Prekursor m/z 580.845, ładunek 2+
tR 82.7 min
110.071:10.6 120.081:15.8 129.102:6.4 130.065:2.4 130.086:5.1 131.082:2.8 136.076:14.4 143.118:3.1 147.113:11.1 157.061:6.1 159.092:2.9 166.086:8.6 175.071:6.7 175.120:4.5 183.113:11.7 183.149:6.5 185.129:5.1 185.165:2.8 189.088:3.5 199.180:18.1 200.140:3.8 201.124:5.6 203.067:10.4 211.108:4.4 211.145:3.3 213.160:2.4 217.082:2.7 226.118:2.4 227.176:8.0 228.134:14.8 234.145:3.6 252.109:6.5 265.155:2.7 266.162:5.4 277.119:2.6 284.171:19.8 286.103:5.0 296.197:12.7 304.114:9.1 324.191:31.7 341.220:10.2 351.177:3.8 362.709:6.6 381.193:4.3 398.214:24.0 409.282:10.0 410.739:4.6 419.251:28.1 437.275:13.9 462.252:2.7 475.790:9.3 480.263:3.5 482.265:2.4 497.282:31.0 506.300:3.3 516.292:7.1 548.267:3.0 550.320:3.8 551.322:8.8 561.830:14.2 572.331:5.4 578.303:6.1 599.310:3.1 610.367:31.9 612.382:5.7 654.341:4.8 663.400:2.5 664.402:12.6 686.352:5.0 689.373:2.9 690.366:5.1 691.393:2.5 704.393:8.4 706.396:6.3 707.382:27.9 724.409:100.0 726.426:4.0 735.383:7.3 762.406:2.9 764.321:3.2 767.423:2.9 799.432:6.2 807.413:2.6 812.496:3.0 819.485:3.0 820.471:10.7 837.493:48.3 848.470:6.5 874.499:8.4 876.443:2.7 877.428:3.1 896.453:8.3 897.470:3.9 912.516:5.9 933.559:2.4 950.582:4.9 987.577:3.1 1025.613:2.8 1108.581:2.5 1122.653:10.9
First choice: [-17.0265]-QVIINLVNHK
Match probability: 99%
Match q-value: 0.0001
Protein: Phosphatidylinositol-3-phosphatase SAC1 (Sacm1l, Q9ES21)
Organism: Rattus norvegicus
Observed mass: 1159.675 Da
Residues whose order the peaks leave open: Q1-V2
Explained peaks:
110.071 → immonium H
129.102 → y1-H2O+
130.086 → y1-NH3+
147.113 → y1+
183.113 → a2+
185.165 → int(VI-CO)
199.180 → int(II-CO)
200.140 → int(IN-CO)
211.108 → b2+
213.160 → int(VI)
227.176 → int(II)
228.134 → int(IN)
252.109 → int(NH)
266.162 → y2-H2O+
284.171 → y2+
296.197 → a3+
324.191 → b3+
341.220 → int(IIN)
351.177 → int(VNH)
362.709 → y6++
398.214 → y3+
409.282 → a4+
410.739 → y7-NH3++
419.251 → y7++
437.275 → b4+
475.790 → y8++
497.282 → y4+
551.322 → b5+
572.331 → p-NH3++
610.367 → y5+
664.402 → b6+
707.382 → y6-NH3+
724.409 → y6+
820.471 → y7-NH3+
837.493 → y7+
933.559 → y8-NH3+
950.582 → y8+

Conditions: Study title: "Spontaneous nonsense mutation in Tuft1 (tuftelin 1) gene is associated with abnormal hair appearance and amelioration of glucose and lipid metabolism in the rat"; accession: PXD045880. This sample is of Rattus norvegicus origin. The sample: strain: BXH6 recombinant inbred; material: liver; genotype: Tuft1 nonsense mutant. Peptides were produced with trypsin as the protease. Recorded with HCD fragmentation (instrument: Orbitrap Exploris 480).